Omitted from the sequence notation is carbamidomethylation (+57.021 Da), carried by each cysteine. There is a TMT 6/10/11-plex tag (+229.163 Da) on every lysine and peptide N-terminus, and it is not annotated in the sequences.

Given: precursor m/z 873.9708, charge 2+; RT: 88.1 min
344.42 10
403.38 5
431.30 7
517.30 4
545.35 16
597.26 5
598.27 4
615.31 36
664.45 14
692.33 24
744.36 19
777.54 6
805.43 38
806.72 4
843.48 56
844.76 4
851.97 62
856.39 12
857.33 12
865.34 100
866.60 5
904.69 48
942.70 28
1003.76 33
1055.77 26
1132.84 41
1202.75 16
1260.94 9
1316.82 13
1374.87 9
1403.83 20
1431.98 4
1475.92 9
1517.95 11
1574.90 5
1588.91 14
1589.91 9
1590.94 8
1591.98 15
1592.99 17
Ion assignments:
y5+ 615.31
y6+ +E 744.36
y7+ +V 843.48
y8+ +V 942.70
y9+ +L 1055.77
y10+ +F 1202.75
y11+ +N 1316.82
y12+ +S 1403.83
b1+ +N 344.42
b2+ +S 431.30
b3+ +N 545.35
b4+ +F 692.33
b5+ +L 805.43
b6+ +V 904.69
b7+ +V 1003.76
b8+ +E 1132.84
b9+ +Q 1260.94
b10+ +N 1374.87
b11+ +T 1475.92
y5-H2O+ 597.26
a2+ 403.38
a3+ 517.30
a4+ 664.45
a5+ 777.54
p-H2O++ 865.34
Peptide matches:
1. NSNFLVVEQNTPR: 0.99
Modified residues: only the fixed ones | Calculated monoisotopic mass: 1745.9263 Da | Precursor error: +0.4 ppm

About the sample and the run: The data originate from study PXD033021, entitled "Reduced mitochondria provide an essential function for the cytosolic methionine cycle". The material is from Paratrimastix pyriformis. Sample details: material: cells; tmt channels: differential centrifugation subcellular fractions (LOPIT). Digestion was done with trypsin. Spectra were acquired by CID fragmentation; the instrument was Orbitrap Fusion. MS2 resolution: low (0.5 m/z tolerance).